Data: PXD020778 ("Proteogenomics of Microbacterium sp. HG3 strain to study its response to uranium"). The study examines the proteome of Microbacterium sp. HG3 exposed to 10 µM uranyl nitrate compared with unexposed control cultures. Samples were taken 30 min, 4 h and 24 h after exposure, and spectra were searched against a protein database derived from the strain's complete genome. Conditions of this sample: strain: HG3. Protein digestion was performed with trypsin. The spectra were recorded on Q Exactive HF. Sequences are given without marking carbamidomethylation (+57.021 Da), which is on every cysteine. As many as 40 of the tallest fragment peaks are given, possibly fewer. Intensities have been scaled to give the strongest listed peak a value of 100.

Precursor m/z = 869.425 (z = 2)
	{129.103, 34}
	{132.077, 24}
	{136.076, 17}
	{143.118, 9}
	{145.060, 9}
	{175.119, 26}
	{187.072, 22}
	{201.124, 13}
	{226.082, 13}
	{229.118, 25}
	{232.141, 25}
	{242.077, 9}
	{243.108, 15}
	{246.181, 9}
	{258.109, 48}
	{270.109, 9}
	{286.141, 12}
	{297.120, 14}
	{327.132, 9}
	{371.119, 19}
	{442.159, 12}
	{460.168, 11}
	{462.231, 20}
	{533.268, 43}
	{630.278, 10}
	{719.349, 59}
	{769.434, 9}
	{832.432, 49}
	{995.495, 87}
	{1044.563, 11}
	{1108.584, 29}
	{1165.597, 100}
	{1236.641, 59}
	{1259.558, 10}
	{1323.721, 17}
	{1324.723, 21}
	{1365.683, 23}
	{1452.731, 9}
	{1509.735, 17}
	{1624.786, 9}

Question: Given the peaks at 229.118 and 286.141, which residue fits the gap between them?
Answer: Between the peaks lies a gap of 57.023, matching glycine (G), for which the residue mass is 57.021.

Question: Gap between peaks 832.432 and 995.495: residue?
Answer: They sit 163.063 apart, and that matches tyrosine (Y) (residue mass 163.063).

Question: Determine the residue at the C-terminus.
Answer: Arginine (R)

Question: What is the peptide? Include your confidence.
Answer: IDGSEAGLYLWATEGR
Assignment confidence: 0.99
Alternatives: n/a

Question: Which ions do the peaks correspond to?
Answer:
mz,ion
175.119,y1
232.141,y2
462.231,y4
533.268,y5
719.349,y6
832.432,y7
995.495,y8
1108.584,y9
1165.597,y10
1236.641,y11
1365.683,y12
1509.735,y14
229.118,b2
286.141,b3
630.278,b7
201.124,a2
145.060,int(GS)
187.072,int(EG)
258.109,int(EAG)
136.076,Y immonium

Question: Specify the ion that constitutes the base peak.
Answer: The signal at m/z 1165.597 is annotated y10: the last 10 residues (GLYLWATEGR), charge 1+.